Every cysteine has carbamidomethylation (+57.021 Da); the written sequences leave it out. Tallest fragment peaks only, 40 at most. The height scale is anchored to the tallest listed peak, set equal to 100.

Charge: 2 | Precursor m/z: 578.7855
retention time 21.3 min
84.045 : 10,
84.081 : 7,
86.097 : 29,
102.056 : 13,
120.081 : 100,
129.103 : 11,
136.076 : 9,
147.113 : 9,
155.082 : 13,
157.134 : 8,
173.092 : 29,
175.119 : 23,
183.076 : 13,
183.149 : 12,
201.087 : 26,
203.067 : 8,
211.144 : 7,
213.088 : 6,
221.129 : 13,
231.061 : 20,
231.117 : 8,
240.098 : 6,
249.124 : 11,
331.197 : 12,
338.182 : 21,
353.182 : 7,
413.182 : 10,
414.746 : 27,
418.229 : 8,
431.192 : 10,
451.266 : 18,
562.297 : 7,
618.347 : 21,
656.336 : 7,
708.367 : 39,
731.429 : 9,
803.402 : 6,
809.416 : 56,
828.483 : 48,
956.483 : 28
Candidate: EAFTEQLYR (prob. 99%)
Mods: none
Chemical formula: C52H77N13O17
Calculated mass: 1155.5560 Da
Mass error: +0.4 ppm
Matched intensity: 63%
Organism: Homo sapiens
Precursor neutral mass: 1155.556 Da
Stretches of unproven order: E1-A2, E5-Q6
Peak labels: 175.119 y1; 338.182 y2; 451.266 y3; 708.367 y5; 809.416 y6; 956.483 y7; 201.087 b2; 562.297 y4-NH3; 183.076 b2-H2O; 431.192 b4-H2O; 102.056 a1; 173.092 a2; 221.129 internal-FT-CO; 249.124 internal-FT; 84.045 imm(E-H2O); 86.097 imm(L/I); 120.081 imm(F); 136.076 imm(Y)

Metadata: This one is from Homo sapiens. Fragmentation was carried out by HCD.